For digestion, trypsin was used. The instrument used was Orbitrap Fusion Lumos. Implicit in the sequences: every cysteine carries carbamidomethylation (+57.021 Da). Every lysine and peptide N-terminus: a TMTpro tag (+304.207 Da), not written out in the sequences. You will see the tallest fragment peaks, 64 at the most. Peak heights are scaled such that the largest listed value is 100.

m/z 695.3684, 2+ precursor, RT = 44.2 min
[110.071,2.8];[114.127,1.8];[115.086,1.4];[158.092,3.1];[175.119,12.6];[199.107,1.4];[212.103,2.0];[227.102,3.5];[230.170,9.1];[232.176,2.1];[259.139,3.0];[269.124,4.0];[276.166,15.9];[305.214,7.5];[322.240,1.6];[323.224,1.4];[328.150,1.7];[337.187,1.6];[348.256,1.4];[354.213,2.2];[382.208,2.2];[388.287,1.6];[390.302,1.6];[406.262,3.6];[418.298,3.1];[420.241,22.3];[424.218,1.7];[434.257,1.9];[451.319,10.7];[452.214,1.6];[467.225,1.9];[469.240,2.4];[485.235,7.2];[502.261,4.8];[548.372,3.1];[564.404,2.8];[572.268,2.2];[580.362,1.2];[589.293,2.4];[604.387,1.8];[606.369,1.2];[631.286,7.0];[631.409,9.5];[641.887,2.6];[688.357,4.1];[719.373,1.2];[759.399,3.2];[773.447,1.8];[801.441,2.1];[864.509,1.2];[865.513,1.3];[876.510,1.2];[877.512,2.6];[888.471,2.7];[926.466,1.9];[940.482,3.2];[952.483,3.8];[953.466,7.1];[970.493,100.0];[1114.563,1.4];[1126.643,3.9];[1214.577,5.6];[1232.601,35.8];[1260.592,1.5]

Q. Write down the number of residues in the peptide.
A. Its length is 10 residues.

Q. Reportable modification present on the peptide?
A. None to report.

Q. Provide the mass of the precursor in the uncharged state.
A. It comes to 1388.722 Da, via (m/z − 1.00728) × 2.

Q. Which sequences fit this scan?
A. {"DPNGLSPETR": 0.99}

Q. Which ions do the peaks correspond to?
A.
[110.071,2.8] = unknown;[114.127,1.8] = unknown;[115.086,1.4] = unknown;[158.092,3.1] = y1-NH3;[175.119,12.6] = y1;[199.107,1.4] = int PE-CO;[212.103,2.0] = int PN;[227.102,3.5] = int PE;[230.170,9.1] = unknown;[232.176,2.1] = unknown;[259.139,3.0] = y2-NH3;[269.124,4.0] = int PNG;[276.166,15.9] = y2;[305.214,7.5] = tag ion;[322.240,1.6] = unknown;[323.224,1.4] = unknown;[328.150,1.7] = int PET;[337.187,1.6] = unknown;[348.256,1.4] = unknown;[354.213,2.2] = unknown;[382.208,2.2] = int PNGL;[388.287,1.6] = unknown;[390.302,1.6] = unknown;[406.262,3.6] = unknown;[418.298,3.1] = unknown;[420.241,22.3] = b1;[424.218,1.7] = unknown;[434.257,1.9] = unknown;[451.319,10.7] = unknown;[452.214,1.6] = unknown;[467.225,1.9] = unknown;[469.240,2.4] = int PNGLS;[485.235,7.2] = y4-NH3;[502.261,4.8] = y4;[548.372,3.1] = unknown;[564.404,2.8] = unknown;[572.268,2.2] = y5-NH3;[580.362,1.2] = unknown;[589.293,2.4] = y5;[604.387,1.8] = unknown;[606.369,1.2] = unknown;[631.286,7.0] = unknown;[631.409,9.5] = unknown;[641.887,2.6] = unknown;[688.357,4.1] = b4;[719.373,1.2] = unknown;[759.399,3.2] = y7;[773.447,1.8] = a5;[801.441,2.1] = b5;[864.509,1.2] = unknown;[865.513,1.3] = unknown;[876.510,1.2] = unknown;[877.512,2.6] = unknown;[888.471,2.7] = b6;[926.466,1.9] = unknown;[940.482,3.2] = unknown;[952.483,3.8] = y9-H2O;[953.466,7.1] = y9-NH3;[970.493,100.0] = y9;[1114.563,1.4] = b8;[1126.643,3.9] = unknown;[1214.577,5.6] = unknown;[1232.601,35.8] = unknown;[1260.592,1.5] = unknown

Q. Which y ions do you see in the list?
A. y1, y2, y4, y5, y7 and y9.

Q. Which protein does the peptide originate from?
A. Retinol-binding protein 4 (Rbp4, Q00724), residues 158 to 167.

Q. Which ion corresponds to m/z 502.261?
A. m/z: 502.261 | Ion: y4 | Description: the last 4 residues (PETR), charge 1+